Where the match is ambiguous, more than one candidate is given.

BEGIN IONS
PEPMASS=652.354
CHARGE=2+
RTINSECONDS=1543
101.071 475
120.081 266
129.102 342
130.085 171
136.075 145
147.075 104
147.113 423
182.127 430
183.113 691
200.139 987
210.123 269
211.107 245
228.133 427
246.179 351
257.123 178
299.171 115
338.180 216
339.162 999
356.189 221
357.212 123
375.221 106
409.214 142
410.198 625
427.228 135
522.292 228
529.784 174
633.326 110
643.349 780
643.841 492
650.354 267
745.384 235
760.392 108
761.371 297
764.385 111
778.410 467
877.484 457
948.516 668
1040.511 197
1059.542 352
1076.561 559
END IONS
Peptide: QVQAVQQFEVK, very high, 99%
PTMs: none; Chemical formula: C58H94N16O18; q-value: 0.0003; Protein's organism: Bacillus subtilis; Neutral mass: 1302.693 Da; Stretches of unproven order: Q1-V2
Peak identities:
101.071 → a1
120.081 → Imm-F
129.102 → y1-H2O
130.085 → y1-NH3
147.113 → y1
200.139 → a2
210.123 → b2-H2O
211.107 → b2-NH3
228.133 → b2
246.179 → y2
257.123 → int(QQ)
299.171 → int(VQA)
338.180 → b3-H2O
339.162 → b3-NH3
356.189 → b3
357.212 → y3-H2O
375.221 → y3
409.214 → b4-H2O
410.198 → b4-NH3
427.228 → b4
522.292 → y4
529.784 → y9-H2O^2+
633.326 → y5-NH3
643.349 → prec-H2O^2+
643.841 → prec-NH3^2+
650.354 → y5
760.392 → y6-H2O
761.371 → y6-NH3
778.410 → y6
877.484 → y7
948.516 → y8
1040.511 → b9-H2O
1059.542 → y9-NH3
1076.561 → y9

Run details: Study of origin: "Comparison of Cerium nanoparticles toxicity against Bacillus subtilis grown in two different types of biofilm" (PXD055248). Source species: Bacillus subtilis. Sample details: strain: NCIB3610. Protein cleavage by trypsin. Instrument used: Q Exactive.